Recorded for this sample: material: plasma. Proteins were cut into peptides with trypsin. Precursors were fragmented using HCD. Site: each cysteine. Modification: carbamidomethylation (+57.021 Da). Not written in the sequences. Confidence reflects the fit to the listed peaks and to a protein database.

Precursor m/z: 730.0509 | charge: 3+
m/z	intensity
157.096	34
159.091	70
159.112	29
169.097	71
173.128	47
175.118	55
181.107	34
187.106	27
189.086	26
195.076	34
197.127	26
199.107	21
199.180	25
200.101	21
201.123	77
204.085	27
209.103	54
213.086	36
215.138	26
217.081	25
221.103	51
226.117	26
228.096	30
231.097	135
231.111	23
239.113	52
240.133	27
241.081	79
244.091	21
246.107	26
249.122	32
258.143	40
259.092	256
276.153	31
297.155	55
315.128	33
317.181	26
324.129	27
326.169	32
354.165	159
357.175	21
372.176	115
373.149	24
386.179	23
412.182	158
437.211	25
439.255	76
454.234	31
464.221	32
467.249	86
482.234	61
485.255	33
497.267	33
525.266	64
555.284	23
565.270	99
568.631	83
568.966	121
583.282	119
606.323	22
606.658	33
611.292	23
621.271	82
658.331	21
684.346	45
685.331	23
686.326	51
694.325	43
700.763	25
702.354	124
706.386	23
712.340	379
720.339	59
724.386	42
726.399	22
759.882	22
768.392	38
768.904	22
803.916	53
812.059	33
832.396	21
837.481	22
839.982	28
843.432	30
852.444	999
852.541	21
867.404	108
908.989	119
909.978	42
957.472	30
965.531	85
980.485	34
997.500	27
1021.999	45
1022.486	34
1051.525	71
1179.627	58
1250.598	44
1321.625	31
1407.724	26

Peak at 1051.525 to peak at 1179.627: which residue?
The two peaks differ by 128.102; this matches lysine (K), residue mass 128.095.

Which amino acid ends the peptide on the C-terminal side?
K, that is, lysine.

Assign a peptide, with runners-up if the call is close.
EELLPAQDIKALFVSEEEK
Certainty: 0.99

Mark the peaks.
int(VS-CO) at 159.11; int(PA) at 169.10; int(VS) at 187.11; int(SE-CO) at 189.09; int(AQ) at 200.10; int(SE) at 217.08; a2 at 231.10; b2-H2O at 241.08; int(QD) at 244.09; y2-H2O at 258.14; b2 at 259.09; y2 at 276.15; int(PAQ) at 297.16; int(AQD) at 315.13; b3-H2O at 354.17; int(QDI) at 357.18; b3 at 372.18; int(PAQD) at 412.18; b4-H2O at 467.25; y8-NH3 2+ at 482.23; b4 at 485.26; int(PAQDI) at 525.27; y16 3+ at 606.32; y16 3+ iso1 at 606.66; y5 at 621.27; y6 at 720.34; precursor-NH3 3+ at 724.39; b13-NH3 2+ at 726.40; y13-NH3 2+ at 759.88; y13 2+ at 768.39; y14 2+ at 803.92; y15-H2O 2+ at 843.43; y15 2+ at 852.44; y7 at 867.40; y16 2+ at 908.99; y17 2+ at 965.53; y8 at 980.49; y9 at 1051.53; y10 at 1179.63; y12 at 1407.72